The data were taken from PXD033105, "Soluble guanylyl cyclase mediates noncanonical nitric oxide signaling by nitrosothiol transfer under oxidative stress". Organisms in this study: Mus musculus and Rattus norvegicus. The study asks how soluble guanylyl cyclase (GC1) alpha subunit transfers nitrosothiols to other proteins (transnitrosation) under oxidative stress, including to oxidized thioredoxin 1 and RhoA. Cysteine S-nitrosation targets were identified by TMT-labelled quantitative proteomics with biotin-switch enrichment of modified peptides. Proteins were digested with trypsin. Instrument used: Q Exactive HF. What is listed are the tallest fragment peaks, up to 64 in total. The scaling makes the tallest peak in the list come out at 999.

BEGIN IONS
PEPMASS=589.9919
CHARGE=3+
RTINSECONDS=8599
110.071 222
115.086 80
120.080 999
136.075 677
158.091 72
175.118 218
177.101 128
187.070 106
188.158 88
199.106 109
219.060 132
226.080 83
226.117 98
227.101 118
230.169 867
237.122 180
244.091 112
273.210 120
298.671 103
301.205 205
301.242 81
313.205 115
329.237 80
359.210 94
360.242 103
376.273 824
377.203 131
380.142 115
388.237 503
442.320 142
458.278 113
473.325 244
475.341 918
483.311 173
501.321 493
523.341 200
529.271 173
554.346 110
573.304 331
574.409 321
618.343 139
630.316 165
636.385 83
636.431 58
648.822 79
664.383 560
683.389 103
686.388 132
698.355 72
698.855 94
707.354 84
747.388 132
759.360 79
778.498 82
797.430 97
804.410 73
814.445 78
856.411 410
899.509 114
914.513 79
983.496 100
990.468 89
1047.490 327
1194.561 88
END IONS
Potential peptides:
- (+229.16)-M(+15.99)LGAEGGEGFVVK(+229.16) - 99%
Modified residues: a TMT 6/10/11-plex tag on the N-terminus, oxidation on M1 and a TMT 6/10/11-plex tag on K13
Calculated monoisotopic mass: 1766.9643 Da
Error: -5.9 ppm
Bond coverage: 9 of 12
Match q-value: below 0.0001
Observed mass: 1766.954 Da
Stretches of unproven order: L2-A4, G7-E8
Matched peaks:
immonium F: 120.08
EGG-H2O internal: 226.08
whole tag: 230.17
EGG internal: 244.09
y1: 376.27
b1: 377.20
y2: 475.34
b3-CH4SO: 483.31
b4-CH4SO: 554.35
y3: 574.41
b4: 618.34
b5-CH4SO: 683.39
b5: 747.39
y5: 778.50
b7-CH4SO: 797.43
b6: 804.41
b9-CH4SO: 983.50
b8: 990.47
b9: 1047.49
b10: 1194.56
Likely also present: (+229.16)-ASLYPC(+45.99)PETPQER [z=3] - y1 175.12, b2 388.24, b3 501.32, y4 529.27, y5 630.32, b4 664.38, y6 759.36, y7 856.41